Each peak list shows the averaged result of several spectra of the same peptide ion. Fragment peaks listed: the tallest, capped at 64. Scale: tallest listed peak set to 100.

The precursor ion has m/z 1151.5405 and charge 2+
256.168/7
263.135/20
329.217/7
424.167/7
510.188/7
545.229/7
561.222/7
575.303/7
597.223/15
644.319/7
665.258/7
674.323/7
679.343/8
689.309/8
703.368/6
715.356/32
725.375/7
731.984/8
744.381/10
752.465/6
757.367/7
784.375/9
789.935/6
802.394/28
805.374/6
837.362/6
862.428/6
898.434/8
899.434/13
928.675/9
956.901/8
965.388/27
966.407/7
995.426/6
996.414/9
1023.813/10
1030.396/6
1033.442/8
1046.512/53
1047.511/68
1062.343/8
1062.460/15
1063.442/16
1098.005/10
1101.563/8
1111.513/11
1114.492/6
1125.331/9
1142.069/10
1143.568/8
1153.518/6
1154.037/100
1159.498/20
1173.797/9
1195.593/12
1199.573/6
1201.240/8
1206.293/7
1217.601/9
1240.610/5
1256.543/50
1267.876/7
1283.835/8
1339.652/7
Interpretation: LLEDPFSPFPPPPPSSSSC(+57.02)PF
Probability: 99%
Modified residues: carbamidomethylation on C19
Matched intensity: 45%
Order taken from the database: L1-F6, P13-S16, S18-C19, P20-F21
Peak annotations: 263.135 y2, 510.188 y4, 597.223 y5, 965.388 y9, 1062.460 y10, 1159.498 y11, 1256.543 y12, 715.356 b6, 802.394 b7, 899.434 b8, 1046.512 b9, 1143.568 b10, 1240.610 b11, 784.375 b7-H2O, 966.407 y9 M+1, 1047.511 b9 M+1

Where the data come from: Organism: Zea mays. Fragmentation mode: CID.